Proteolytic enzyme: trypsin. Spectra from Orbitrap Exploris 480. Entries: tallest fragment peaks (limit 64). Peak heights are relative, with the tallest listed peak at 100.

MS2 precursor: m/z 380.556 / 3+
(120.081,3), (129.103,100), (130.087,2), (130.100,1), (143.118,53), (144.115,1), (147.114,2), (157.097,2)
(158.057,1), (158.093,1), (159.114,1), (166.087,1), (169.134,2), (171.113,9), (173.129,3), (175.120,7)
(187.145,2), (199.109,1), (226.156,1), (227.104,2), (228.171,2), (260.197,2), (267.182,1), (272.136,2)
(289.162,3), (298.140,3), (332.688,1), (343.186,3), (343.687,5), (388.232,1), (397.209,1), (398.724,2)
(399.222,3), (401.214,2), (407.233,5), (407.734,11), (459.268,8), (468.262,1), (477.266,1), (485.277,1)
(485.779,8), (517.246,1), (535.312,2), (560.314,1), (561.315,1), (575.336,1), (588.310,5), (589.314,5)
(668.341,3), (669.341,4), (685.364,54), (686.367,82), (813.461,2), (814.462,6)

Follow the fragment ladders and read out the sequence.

The precursor's neutral mass is 1138.646 Da, given m/z 380.556 and charge 3+.

y ions: C-terminus first, starting mass water plus a proton (19.018):
y1 175.120: +156.102 = R
y2 289.162: +114.042 = N
y3 388.232: +99.070 = V
y4 459.268: +71.036 = A
y5 588.310: +129.042 = E
y6 685.364: +97.054 = P
y7 813.461: +128.097 = K
Step from the final y ion to the whole peptide (MH+): 326.19 = a stretch that the mass alone does not identify

These steps get as far as <326.19>KPEAVNR, leaving the gaps open.

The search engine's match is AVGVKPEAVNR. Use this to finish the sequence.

AVGV weighs 326.195, for the gap of 326.19.
The peptide's calculated mass is 1138.646 Da.

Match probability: 0.99
Ion assignments:
- 143.12: a2+
- 158.09: y1-NH3+
- 171.11: b2+
- 175.12: y1+
- 272.14: y2-NH3+
- 289.16: y2+
- 298.14: int. PEA
- 332.69: b7-NH3++
- 343.19: y6++
- 388.23: y3+
- 397.21: int. PEAV
- 398.72: y7-NH3++
- 407.23: y7++
- 459.27: y4+
- 485.28: y9++
- 588.31: y5+
- 668.34: y6-NH3+
- 685.36: y6+
- 813.46: y7+